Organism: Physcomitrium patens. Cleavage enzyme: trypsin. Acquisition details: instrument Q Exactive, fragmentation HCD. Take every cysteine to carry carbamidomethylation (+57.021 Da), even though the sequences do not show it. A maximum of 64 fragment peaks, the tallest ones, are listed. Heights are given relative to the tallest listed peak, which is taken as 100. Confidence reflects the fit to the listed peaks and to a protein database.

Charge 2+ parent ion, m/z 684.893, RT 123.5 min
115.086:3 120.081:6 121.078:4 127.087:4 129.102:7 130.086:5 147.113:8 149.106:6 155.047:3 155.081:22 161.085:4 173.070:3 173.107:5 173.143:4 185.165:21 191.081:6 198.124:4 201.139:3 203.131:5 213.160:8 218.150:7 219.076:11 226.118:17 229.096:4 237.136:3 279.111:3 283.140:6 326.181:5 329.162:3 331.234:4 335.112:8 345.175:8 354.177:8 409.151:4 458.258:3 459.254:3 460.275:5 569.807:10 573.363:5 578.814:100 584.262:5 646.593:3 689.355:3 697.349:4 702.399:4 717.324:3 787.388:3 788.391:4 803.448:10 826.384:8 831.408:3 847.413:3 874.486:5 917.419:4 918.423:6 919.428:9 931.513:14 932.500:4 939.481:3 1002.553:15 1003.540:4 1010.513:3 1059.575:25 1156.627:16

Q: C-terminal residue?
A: Lysine, K.

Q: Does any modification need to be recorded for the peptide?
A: No, there is none to report.

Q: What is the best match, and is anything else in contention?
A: LVPGAGATEIELAK, probability 0.99

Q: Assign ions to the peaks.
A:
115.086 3 ?
120.081 6 ?
121.078 4 ?
127.087 4 int(PG-CO)
129.102 7 y1-H2O
130.086 5 y1-NH3
147.113 8 y1
149.106 6 ?
155.047 3 ?
155.081 22 int(PG)
161.085 4 ?
173.070 3 ?
173.107 5 ?
173.143 4 ?
185.165 21 a2
191.081 6 ?
198.124 4 ?
201.139 3 ?
203.131 5 ?
213.160 8 b2
218.150 7 y2
219.076 11 ?
226.118 17 int(PGA)
229.096 4 ?
237.136 3 ?
279.111 3 ?
283.140 6 int(PGAG)
326.181 5 ?
329.162 3 ?
331.234 4 y3
335.112 8 ?
345.175 8 ?
354.177 8 int(PGAGA)
409.151 4 ?
458.258 3 ?
459.254 3 ?
460.275 5 y4
569.807 10 y12-H2O 2+
573.363 5 y5
578.814 100 y12 2+
584.262 5 ?
646.593 3 ?
689.355 3 ?
697.349 4 ?
702.399 4 y6
717.324 3 ?
787.388 3 ?
788.391 4 ?
803.448 10 y7
826.384 8 ?
831.408 3 ?
847.413 3 ?
874.486 5 y8
917.419 4 ?
918.423 6 ?
919.428 9 ?
931.513 14 y9
932.500 4 ?
939.481 3 ?
1002.553 15 y10
1003.540 4 ?
1010.513 3 ?
1059.575 25 y11
1156.627 16 y12

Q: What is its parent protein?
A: CCT-theta (LOC112292691, A9U1I5), residues 413 to 426.

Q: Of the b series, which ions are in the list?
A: b2.

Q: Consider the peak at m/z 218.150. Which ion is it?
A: It is y2 at m/z 218.150: the last 2 residues (AK), charge 1+.